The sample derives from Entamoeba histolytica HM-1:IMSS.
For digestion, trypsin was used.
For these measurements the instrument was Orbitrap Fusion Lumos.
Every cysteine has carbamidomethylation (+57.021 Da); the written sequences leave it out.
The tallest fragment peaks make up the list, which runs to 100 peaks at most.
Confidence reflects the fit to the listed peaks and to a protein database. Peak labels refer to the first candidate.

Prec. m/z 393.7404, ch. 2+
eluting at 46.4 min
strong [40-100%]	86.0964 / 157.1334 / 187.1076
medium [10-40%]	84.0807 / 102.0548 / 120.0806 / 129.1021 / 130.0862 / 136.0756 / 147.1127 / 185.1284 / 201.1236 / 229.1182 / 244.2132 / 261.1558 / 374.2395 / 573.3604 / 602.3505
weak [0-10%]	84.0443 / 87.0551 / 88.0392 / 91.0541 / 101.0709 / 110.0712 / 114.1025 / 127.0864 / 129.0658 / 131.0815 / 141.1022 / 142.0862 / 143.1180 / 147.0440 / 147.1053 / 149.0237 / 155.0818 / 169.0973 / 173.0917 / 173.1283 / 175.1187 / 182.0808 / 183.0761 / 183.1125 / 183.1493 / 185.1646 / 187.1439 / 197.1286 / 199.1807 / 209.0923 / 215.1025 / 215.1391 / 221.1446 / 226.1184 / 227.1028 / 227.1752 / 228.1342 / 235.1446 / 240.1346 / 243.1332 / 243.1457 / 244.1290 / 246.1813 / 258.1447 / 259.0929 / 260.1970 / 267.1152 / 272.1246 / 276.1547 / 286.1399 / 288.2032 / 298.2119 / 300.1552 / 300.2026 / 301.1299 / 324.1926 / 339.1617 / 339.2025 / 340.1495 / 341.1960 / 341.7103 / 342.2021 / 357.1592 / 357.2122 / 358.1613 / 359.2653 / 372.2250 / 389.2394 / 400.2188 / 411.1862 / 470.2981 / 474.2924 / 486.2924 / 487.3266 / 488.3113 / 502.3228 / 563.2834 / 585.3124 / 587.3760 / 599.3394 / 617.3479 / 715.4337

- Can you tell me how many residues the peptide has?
  The peptide has 7 residues.

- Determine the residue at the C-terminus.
  Residue: lysine (K).

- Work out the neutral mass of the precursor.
  Neutral mass = 2 × (m/z − 1.00728) = 785.466 Da.

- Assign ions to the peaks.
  [(86.0964, "Imm-L/I"), (157.1334, "a2+"), (602.3505, "y5+"), (261.1558, "y2+"), (129.1021, "y1-H2O+"), (147.1127, "y1+"), (84.0807, "Imm-K-NH3"), (185.1284, "b2+"), (229.1182, "internal-IN[+0.9840]"), (130.0862, "y1-NH3+"), (374.2395, "y3+"), (201.1236, "internal-IN[+0.9840]-CO"), (244.1290, "y2-NH3+"), (342.2021, "internal-IN[+0.9840]I"), (487.3266, "y4+"), (300.1552, "b3+"), (715.4337, "y6+"), (228.1342, "internal-IN"), (199.1807, "internal-II-CO"), (243.1457, "y2-H2O+"), (470.2981, "y4-NH3+"), (227.1752, "internal-II"), (357.2122, "y3-NH3+"), (87.0551, "Imm-N")]

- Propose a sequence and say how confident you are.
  {"AIN[+0.9840]IINK": 0.99}